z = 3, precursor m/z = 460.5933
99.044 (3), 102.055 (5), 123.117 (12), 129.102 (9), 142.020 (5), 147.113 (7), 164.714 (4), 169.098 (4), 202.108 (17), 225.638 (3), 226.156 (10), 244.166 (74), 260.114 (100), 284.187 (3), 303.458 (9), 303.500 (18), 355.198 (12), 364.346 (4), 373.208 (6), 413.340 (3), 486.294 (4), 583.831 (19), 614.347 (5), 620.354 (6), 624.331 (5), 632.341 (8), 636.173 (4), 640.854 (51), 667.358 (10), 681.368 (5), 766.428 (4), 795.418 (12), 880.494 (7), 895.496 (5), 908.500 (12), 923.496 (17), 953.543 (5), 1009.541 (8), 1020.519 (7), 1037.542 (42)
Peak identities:
147.11,y1 +K
244.17,y2 +P
373.21,y3 +E
486.29,y4 +I
614.35,y5 +Q
953.54,y8 +PLE
583.83,y10++ +GR
640.85,y11++ +N
766.43,b7
129.10,y1-H2O
226.16,y2-H2O
355.20,y3-H2O
632.34,y11-NH3++
620.35,b6-NH3
102.06,Imm-E
Likeliest peptide: VNGRPLEQIEPK
Confidence: high
Share of listed intensity explained: 41%
Organism: Drosophila melanogaster
Precursor neutral mass: 1378.758 Da
Stretches of unproven order: G3-R4, P5-E7

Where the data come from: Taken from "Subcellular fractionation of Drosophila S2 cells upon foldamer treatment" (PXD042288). The sample material stems from Drosophila melanogaster. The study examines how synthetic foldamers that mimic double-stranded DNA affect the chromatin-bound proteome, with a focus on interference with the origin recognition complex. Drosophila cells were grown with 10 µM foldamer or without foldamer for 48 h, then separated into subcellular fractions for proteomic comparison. Cells were separated with a subcellular protein fractionation kit with an adapted MNase step, then digested by iST with SP3. Peptides were run on nanoLC C18 with a 50-min gradient and DDA on a Q Exactive HF or Orbitrap Exploris 480. Sample details: material: cultured cells; medium: Schneider's Drosophila medium; time: 48 h. Protease used: trypsin. Instrument: Q Exactive HF; fragmentation: HCD.